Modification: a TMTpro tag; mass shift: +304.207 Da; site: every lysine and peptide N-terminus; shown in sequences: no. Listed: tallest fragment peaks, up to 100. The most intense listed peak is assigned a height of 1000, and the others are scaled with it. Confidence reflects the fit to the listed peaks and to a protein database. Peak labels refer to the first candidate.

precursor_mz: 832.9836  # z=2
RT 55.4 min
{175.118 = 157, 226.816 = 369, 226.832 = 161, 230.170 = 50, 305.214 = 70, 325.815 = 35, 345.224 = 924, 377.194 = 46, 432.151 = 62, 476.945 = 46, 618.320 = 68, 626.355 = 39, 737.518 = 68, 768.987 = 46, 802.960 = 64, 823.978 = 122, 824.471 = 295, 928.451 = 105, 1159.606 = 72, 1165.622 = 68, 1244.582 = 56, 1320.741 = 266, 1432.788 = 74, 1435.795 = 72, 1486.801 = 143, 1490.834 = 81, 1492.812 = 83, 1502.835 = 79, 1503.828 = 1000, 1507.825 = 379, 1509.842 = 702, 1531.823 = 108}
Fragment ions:
* 345.22 = y3
* 824.47 = parent-NH3++
* 1320.74 = b6
* 175.12 = y1
* 823.98 = parent-H2O++
* 928.45 = y8
* 1490.83 = b8
* 305.21 = tag ion
* 618.32 = y6
* 737.52 = b1
Top hit: KYFGTDGIR (confidence 90%)
Formula: C64[13C]14H123N15[15N]4O20; Theoretical neutral mass: 1663.9543 Da; Mass error: -1.0 ppm; Matched intensity: 36%; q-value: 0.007; Precursor neutral mass: 1663.953 Da

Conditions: The protein sample was treated with trypsin for digestion. Spectra were acquired on Orbitrap Fusion Lumos.